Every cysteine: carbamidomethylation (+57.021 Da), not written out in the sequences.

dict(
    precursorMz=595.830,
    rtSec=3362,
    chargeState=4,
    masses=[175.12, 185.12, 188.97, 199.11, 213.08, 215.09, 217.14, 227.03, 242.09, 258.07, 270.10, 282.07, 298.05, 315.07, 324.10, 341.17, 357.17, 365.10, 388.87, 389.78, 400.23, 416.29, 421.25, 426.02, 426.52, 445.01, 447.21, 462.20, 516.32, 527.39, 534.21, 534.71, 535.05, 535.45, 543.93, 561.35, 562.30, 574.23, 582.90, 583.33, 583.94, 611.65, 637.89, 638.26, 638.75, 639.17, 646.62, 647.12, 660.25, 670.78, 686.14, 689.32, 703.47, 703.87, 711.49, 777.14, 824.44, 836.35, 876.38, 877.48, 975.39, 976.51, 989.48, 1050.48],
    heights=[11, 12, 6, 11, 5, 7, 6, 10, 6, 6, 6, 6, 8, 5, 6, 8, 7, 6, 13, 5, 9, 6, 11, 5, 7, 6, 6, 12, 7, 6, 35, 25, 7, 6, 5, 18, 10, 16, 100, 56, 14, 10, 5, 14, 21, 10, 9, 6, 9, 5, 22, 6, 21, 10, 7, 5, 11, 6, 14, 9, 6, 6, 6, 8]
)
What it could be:
- DTVKFGEVVLQPPELTARPQR (0.99)
Mods: none
Chemical formula: C106H174N30O32
Theoretical neutral mass: 2379.2910 Da
Matched intensity: 34%
Bond coverage: 9 of 20
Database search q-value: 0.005
Protein's organism: Homo sapiens
Precursor neutral mass: 2379.291 Da
Order not shown by the fragments: D1-T2, V3-V8, P13-E14, L15-R18, P19-Q20
Identified fragments:
y1: 175.12
b2-H2O: 199.11
b2: 217.14
b3-H2O: 298.05
y3: 400.23
y7 2+: 421.25
y9 2+: 534.21
y10 2+: 582.90
y11 2+: 647.12
y12 2+: 703.47
y6-NH3: 711.49
y7-NH3: 824.44
b8: 876.38
b9: 975.39

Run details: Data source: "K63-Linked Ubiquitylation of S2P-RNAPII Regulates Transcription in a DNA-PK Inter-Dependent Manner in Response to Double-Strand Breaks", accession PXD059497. Species: Homo sapiens. Sample details: strain: U2OS; material: cell lysate immunoprecipitate; treatment: neocarzinostatin; time: 2 h; antibody: control IgG; extract: immunoprecipitation, on-bead digestion. The digesting enzyme was trypsin. Instrument and fragmentation method: Orbitrap Fusion Lumos, HCD. Fragment m/z values are accurate only to about 0.5.